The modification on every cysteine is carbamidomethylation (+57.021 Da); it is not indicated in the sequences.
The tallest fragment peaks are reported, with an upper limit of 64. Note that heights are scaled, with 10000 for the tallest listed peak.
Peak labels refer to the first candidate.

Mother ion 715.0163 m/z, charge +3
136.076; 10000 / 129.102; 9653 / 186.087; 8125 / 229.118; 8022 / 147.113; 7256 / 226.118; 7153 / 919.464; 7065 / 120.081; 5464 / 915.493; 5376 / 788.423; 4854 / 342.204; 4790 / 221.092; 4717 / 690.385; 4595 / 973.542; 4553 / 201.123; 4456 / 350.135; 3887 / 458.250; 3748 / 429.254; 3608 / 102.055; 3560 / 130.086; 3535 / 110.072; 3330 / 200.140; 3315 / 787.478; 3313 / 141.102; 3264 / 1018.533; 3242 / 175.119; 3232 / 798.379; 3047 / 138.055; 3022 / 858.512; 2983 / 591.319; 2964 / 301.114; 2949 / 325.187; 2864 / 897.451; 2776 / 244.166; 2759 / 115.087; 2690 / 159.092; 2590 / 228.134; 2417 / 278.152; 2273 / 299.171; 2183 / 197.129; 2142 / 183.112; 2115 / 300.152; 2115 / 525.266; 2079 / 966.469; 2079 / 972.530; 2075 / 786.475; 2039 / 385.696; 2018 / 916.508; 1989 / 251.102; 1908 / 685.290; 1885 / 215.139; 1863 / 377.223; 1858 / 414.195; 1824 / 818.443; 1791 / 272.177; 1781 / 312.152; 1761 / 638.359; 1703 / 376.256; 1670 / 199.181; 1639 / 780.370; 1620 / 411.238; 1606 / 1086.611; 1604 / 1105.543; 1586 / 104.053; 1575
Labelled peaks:
129.102,y1-H2O
147.113,y1
915.493,y8
342.204,internal-LVE
690.385,y6
458.250,y8²⁺
102.055,immonium E
130.086,y1-NH3
110.072,immonium H
798.379,b7
591.319,y5
325.187,internal-PQV
897.451,b8
278.152,y2
299.171,internal-QVA
300.152,internal-VAE
525.266,internal-PQVAE
685.290,b6
818.443,y7
780.370,b7-H2O
104.053,immonium M
Match: AM[Oxidation]LEHSLVESDPQVAEIMK
Probability correct: 0.98
Not ruled out: n/a
Monoisotopic mass: 2142.0337 Da; Mass error: -3.1 ppm; Share of listed intensity explained: 34%; Bonds covered: 9 of 18; From protein: Serine hydroxymethyltransferase, cytosolic (for, P34898); Residues: 12-30; Observed mass: 2142.027 Da; Stretches of unproven order: A1-S6, E9-D11, A15-I17

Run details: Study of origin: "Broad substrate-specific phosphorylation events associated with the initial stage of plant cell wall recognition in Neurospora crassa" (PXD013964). Sample from Neurospora crassa. Experimental condition: strain: FGSC 2489; genotype: wild type; medium: Vogel's salts, pre-grown on 2% sucrose; treatment: glucomannodextrins; dose: 2 mM; time: 2 minute. The protease used was trypsin. Instrument | Q Exactive.